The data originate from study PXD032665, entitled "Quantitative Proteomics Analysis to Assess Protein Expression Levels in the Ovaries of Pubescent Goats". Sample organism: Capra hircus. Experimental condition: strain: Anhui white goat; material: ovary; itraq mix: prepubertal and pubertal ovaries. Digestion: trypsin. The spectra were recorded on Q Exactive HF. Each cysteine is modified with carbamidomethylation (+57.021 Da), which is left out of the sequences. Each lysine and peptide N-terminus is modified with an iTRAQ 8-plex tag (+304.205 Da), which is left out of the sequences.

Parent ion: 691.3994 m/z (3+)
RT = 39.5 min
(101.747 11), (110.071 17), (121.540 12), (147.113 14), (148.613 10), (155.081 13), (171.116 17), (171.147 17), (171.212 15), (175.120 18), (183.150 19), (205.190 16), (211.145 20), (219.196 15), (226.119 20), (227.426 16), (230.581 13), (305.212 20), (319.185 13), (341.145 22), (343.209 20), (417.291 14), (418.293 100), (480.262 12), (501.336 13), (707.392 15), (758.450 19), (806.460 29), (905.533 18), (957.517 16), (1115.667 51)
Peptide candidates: {"LPQDQAPLVVQVHPAR": "99%"}
Modifications: only the fixed ones | Intensity explained: 66% | Bonds covered: 9 of 15 | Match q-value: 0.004 | Taxon: Capra hircus | Observed mass: 2071.176 Da | Peptide ends: one end was not made by the enzyme | Residues whose order the peaks leave open: P2-D4, Q5-A6, P7-L8, Q11-V12, P14-A15
Peaks accounted for: 110.071 = imm H, 175.120 = y1, 183.150 = int(PL-28), 211.145 = int(PL), 226.119 = int(PQ), 305.212 = intact tag, 341.145 = int(PQD), 343.209 = y3, 418.293 = b1, 480.262 = y4, 707.392 = y6, 758.450 = b4, 806.460 = y7, 905.533 = y8, 957.517 = b6, 1115.667 = y10